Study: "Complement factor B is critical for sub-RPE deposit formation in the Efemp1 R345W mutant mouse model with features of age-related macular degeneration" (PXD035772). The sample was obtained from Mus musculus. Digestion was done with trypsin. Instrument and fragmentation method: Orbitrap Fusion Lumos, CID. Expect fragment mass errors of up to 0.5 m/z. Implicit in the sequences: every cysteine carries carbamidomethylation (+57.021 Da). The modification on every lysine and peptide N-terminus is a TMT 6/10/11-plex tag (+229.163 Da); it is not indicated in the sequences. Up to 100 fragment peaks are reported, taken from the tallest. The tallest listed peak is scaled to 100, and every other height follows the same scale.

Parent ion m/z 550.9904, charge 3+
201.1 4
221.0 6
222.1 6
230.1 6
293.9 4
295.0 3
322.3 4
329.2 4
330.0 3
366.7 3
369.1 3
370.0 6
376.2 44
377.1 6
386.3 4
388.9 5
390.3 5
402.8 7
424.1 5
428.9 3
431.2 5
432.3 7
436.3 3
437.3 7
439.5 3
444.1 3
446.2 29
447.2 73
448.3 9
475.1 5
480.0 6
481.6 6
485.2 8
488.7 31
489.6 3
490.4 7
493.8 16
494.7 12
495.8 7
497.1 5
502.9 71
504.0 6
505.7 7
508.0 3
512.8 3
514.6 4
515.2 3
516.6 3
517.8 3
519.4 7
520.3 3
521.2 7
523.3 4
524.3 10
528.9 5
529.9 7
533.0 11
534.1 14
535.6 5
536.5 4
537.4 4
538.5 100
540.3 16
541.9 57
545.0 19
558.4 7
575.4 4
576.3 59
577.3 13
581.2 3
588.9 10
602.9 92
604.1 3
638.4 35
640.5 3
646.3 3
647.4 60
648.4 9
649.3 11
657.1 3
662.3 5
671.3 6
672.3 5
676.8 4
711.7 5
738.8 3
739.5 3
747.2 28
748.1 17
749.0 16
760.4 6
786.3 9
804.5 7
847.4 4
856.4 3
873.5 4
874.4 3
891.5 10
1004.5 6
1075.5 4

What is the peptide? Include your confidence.
REAAFSLAEAK [99%]

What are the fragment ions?
538.5 is b(8)++, 602.9 is b(9)++, 447.2 is y(2), 502.9 is b(7)++, 647.4 is y(4), 576.3 is y(3), 376.2 is y(1), 638.4 is b(10)++, 446.2 is b(6)++, 545.0 is precursor-H2O+++, 493.8 is b(7)-H2O++, 577.3 is y(3) M+1, 533.0 is y(8)++, 524.3 is y(8)-H2O++, 891.5 is b(6), 786.3 is b(5)-H2O, 648.4 is y(4) M+1, 448.3 is y(2) M+1, 760.4 is y(5), 1004.5 is b(7), 377.1 is y(1) M+1, 1075.5 is b(8), 847.4 is y(6), 386.3 is b(1), 515.2 is b(2)

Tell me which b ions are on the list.
b1, b2, b6, b7, b8, b9 and b10.